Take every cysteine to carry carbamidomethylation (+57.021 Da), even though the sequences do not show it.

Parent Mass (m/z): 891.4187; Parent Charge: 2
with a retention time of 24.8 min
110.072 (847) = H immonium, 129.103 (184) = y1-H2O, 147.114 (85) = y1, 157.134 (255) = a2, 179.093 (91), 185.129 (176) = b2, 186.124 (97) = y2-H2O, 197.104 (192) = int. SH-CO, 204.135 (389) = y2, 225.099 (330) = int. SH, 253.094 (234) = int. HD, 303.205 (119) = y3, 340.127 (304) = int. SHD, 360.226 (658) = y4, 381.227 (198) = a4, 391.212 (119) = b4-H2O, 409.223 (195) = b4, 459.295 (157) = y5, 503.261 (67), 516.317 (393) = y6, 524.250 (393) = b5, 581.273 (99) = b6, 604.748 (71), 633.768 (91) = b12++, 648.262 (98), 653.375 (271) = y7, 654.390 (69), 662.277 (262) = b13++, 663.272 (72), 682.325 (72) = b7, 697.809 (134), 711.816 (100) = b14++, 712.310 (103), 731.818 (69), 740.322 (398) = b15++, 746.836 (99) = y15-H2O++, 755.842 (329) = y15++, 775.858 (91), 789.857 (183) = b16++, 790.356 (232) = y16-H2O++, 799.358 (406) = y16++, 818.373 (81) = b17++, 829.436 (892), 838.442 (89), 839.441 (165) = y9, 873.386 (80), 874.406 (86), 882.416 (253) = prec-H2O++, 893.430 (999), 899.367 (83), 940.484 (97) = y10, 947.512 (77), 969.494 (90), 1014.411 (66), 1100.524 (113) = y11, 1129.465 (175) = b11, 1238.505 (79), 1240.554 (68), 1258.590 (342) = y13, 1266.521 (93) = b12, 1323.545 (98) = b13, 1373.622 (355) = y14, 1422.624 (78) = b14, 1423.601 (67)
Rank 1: ALSHDGTCTGEHGVGVGK
Conf.: very strong
Not ruled out: n/a
Modifications: only the fixed ones | Elemental formula: C72H116N24O27S | Theoretical neutral mass: 1780.8162 Da | Precursor mass error: +3.7 ppm | Explained intensity: 73% | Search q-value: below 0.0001 | Protein match: D-lactate dehydrogenase (cytochrome) (DLD1, A0A1D8PGR9) | Protein positions: 505-522 | Species: Candida albicans | Order not fixed by the main ion series: A1-L2, G10-E11

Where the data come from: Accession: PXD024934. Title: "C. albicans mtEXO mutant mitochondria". Source organism: Candida albicans. The sample: material: isolated mitochondria; extract: FASP trypsin digest. Digestion of the proteins employed trypsin. Instrument: LTQ Orbitrap Elite; fragmentation: HCD.